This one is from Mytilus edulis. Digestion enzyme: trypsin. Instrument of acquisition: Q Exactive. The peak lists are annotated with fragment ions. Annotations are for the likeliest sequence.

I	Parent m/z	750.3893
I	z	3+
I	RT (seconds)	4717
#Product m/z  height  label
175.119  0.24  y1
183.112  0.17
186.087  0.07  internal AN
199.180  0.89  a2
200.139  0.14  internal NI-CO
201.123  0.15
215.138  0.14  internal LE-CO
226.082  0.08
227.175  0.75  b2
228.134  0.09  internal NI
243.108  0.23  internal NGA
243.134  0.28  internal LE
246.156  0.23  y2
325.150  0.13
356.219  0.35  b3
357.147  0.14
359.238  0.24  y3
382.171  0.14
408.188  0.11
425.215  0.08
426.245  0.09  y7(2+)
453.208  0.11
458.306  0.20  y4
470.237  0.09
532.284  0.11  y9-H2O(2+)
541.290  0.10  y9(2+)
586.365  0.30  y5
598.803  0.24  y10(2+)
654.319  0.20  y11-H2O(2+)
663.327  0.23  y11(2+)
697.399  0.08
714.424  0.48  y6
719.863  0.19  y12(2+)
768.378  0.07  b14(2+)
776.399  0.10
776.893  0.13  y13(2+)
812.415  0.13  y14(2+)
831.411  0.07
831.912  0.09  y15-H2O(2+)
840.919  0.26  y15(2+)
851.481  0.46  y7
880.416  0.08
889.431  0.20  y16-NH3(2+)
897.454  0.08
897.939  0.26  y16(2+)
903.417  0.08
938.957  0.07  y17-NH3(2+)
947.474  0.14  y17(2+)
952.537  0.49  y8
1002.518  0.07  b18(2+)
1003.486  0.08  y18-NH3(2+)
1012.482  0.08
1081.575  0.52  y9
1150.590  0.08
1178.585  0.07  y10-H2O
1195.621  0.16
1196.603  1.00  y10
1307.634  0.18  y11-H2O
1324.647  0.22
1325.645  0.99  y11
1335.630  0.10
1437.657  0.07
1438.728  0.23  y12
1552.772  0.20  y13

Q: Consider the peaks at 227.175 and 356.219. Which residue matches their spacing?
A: A residue mass of 129.043, that of glutamate (E), matches the observed gap of 129.044.

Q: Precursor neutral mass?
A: Mass (neutral) 2248.146 Da, computed as (m/z − 1.00728) × 3.

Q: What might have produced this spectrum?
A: ILEVNGANIEN[Deamidated]ETHQQVIAR
Match probability: 0.99
Not ruled out: none in contention

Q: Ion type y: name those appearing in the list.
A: y1, y2, y3, y4, y5, y6, y7, y8, y9, y10, y11, y12, y13, y14, y15, y16 and y17.

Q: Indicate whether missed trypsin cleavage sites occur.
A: None were missed.

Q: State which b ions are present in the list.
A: b2, b3, b14 and b18.

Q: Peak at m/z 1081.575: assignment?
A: Ion y9 is the peak at m/z 1081.575: the last 9 residues (ETHQQVIAR), charge 1+.